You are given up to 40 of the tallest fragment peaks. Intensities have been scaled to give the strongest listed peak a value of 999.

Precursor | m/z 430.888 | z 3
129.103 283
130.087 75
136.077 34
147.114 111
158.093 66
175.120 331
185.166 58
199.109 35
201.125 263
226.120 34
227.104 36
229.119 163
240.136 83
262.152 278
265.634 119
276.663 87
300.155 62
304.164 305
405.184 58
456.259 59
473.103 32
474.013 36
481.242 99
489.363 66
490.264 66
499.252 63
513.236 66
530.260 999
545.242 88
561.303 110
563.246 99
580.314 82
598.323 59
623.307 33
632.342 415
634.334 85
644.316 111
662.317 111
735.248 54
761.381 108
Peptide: EKASM[+15.9949]VVPEER, very strong
Elemental formula: C53H91N15O20S
Calculated mass: 1289.6286 Da
Bond coverage: 4 of 10
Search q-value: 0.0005
Protein match: DNA repair endonuclease XPF (ERCC4, Q92889)
Labelled peaks: y1 at 175.120, y2 at 304.164, y4 at 530.260, y4 2+ at 265.634, b6 at 662.317, y1-NH3 at 158.093, y4-NH3 at 513.236, b2-H2O at 240.136, b5-CH4SO at 499.252, b5-H2O at 545.242, b6-CH4SO at 598.323, b6-H2O at 644.316, internal-PE-CO at 199.109, internal-PE at 227.104, internal-ASM[+15.9949]V at 405.184
Likely also present: VEAALDSR/2 at m/z 430.73, with b2 at 229.119, y2 at 262.152, b3 at 300.155, y4 at 490.264, y5 at 561.303, y6 at 632.342, y7 at 761.381

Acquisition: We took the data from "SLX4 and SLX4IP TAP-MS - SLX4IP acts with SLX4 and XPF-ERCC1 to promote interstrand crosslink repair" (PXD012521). The sample material stems from Homo sapiens. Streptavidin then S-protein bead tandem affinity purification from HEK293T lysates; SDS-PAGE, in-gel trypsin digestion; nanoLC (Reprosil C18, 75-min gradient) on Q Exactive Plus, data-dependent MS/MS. Recorded for this sample: strain: HEK293T; material: cells; treatment: untreated; extract: tandem affinity purification (streptavidin and S-protein beads). Digestion enzyme: trypsin. Fragmented using HCD.